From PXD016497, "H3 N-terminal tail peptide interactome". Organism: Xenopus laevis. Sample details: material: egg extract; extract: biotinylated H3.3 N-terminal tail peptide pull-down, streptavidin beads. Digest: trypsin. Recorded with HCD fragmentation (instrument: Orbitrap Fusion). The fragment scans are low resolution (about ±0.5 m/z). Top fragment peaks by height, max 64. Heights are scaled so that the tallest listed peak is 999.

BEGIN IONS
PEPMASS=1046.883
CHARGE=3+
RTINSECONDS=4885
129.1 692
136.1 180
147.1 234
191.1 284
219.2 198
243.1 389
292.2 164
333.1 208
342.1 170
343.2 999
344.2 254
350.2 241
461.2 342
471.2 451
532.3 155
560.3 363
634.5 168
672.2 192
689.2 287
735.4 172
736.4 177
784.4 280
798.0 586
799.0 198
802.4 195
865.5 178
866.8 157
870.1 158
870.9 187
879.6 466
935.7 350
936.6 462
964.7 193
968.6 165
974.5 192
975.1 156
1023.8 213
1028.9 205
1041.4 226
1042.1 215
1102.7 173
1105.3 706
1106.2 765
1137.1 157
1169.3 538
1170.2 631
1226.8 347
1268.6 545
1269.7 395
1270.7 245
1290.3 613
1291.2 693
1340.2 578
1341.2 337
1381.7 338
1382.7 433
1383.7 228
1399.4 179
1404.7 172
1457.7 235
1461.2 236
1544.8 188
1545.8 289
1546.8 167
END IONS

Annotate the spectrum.
y1: 147.1
y3: 343.2
y4: 471.2
y6: 735.4
y11: 1268.6
y12: 1381.7
y13: 1544.8
y15(2+): 870.1
y19(2+): 1105.3
y20(2+): 1169.3
y22(2+): 1290.3
y23(2+): 1340.2
y25(2+): 1461.2
y25(3+): 974.5
b2: 219.2
b3: 333.1
b4: 461.2
b5: 560.3
b6: 689.2
b7: 802.4
b13: 1457.7
b14(2+): 798.0
b15(2+): 879.6
b17(2+): 964.7
b18(2+): 1028.9
b19(2+): 1102.7
y1-H2O: 129.1
b6-NH3: 672.2
b7-H2O: 784.4
b12-H2O: 1382.7
b20-H2O(2+): 1137.1
a2: 191.1
a5 or b14(3+): 532.3
y8 or b16(2+): 935.7
Imm-Y: 136.1
y11 13C: 1269.7
b12-H2O 13C: 1383.7

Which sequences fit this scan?
AFNQVEIKPEMIGHYLGEFSITYKPVK
Certainty: firm

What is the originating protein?
Small ribosomal subunit protein uS19 (rps15, P20342), residues 101 to 127; it is shared, with other genes numbering 1.

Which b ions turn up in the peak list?
b2, b3, b4, b5, b6, b7, b13, b14, b15, b17, b18 and b19.